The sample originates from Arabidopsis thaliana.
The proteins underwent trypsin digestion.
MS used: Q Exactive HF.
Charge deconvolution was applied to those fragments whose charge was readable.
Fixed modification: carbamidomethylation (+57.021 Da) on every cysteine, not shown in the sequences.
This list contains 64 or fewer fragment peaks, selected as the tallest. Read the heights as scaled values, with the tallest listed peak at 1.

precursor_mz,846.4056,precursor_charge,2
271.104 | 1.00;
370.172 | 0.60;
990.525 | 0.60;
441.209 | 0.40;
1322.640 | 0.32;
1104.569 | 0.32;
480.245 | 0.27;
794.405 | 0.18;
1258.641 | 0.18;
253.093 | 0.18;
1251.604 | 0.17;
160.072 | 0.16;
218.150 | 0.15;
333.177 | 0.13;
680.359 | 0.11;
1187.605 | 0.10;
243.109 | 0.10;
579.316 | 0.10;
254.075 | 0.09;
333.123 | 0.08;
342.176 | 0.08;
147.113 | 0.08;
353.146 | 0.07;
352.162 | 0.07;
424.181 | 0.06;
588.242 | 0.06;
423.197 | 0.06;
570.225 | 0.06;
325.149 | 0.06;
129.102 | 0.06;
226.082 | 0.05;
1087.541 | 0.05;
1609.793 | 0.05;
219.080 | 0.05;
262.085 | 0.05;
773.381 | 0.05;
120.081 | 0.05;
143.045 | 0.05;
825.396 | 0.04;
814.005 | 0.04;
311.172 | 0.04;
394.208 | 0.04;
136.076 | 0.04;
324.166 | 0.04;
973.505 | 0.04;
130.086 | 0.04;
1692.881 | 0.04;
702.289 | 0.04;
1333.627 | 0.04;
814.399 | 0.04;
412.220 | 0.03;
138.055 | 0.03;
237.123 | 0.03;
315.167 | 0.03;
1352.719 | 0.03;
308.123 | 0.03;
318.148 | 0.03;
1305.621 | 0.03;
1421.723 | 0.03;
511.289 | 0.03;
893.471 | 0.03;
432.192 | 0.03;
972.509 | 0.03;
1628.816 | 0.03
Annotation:
ion	m/z
immonium F	120.081
y1-H2O	129.102
y1-NH3	130.086
b1	143.045
y1	147.113
y2	218.150
int(AM(ox))	219.080
a2	243.109
b2-H2O	253.093
b2-NH3	254.075
int(M(ox)N)	262.085
b2	271.104
int(NPV)	311.172
y3-H2O	315.167
int(VAM(ox))	318.148
int(AM(ox)N)	333.123
y3	333.177
a3	342.176
b3-H2O	352.162
b3-NH3	353.146
b3	370.172
int(PVNT)	412.220
b4-H2O	423.197
b4-NH3	424.181
int(VAM(ox)N)	432.192
b4	441.209
y4	480.245
int(PVNTV)	511.289
y5	579.316
b5	588.242
y6	680.359
b6	702.289
y7	794.405
y8	893.471
y9-H2O	972.509
y9-NH3	973.505
y9	990.525
y10-NH3	1087.541
y10	1104.569
y11-CH4SO	1187.605
y11	1251.604
y12-CH4SO	1258.641
y12-NH3	1305.621
y12	1322.640
Assignment: (fo)-NQVAM(ox)NPVNTVFDAK
Estimated confidence: medium, 75%
Close rivals: -
Measured neutral mass: 1690.797 Da